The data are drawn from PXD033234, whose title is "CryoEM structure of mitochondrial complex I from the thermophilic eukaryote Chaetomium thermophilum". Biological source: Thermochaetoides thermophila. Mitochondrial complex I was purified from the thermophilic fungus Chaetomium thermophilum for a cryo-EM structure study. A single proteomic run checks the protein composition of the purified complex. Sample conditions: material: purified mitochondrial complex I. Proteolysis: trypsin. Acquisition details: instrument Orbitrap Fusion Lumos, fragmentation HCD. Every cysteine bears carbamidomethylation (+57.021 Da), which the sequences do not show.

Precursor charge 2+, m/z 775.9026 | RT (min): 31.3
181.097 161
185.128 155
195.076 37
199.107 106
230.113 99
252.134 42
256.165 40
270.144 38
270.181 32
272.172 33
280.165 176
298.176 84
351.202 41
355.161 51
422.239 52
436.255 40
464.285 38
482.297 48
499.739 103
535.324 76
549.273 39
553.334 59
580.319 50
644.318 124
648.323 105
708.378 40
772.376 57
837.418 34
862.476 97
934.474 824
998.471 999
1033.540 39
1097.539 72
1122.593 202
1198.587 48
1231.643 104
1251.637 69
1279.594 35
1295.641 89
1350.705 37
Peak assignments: 644.32 = y5 | 772.38 = y6 | 998.47 = y8 | 499.74 = y8 2+ | 1097.54 = y9 | 549.27 = y9 2+ | 1198.59 = y10 | 1295.64 = y11 | 648.32 = y11 2+ | 185.13 = b2 | 256.17 = b3 | 553.33 = b6 | 580.32 = y5-CH4SO | 708.38 = y6-CH4SO | 837.42 = y7-CH4SO | 934.47 = y8-CH4SO | 1033.54 = y9-CH4SO | 1231.64 = y11-CH4SO | 436.26 = b5-H2O | 535.32 = b6-H2O | 181.10 = internal PT-H2O | 199.11 = internal PT | 252.13 = internal APT-H2O | 270.14 = internal APT | 280.17 = internal PTV-H2O | 298.18 = internal PTV | 355.16 = internal PEQ
Assignment: LAAPTVPEQPQPM[Oxidation]R
Confidence in the match: high
PTMs: oxidation on M13
Molecular formula: C67H111N19O21S
Calculated mass: 1549.7923 Da
Bond coverage: 7 of 13
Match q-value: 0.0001
Species: Chaetomium thermophilum
Observed mass: 1549.791 Da
Residues whose order the peaks leave open: L1-A2, P7-E8, P10-R14
Another precursor seems to contribute: TQAAATSSSTAVEPYPGYELRK, 3+, precursor 776.39. Ions: 230.11 = b2 | 862.48 = y7 | 1122.59 = y9 | 1251.64 = y10 | 1350.71 = y11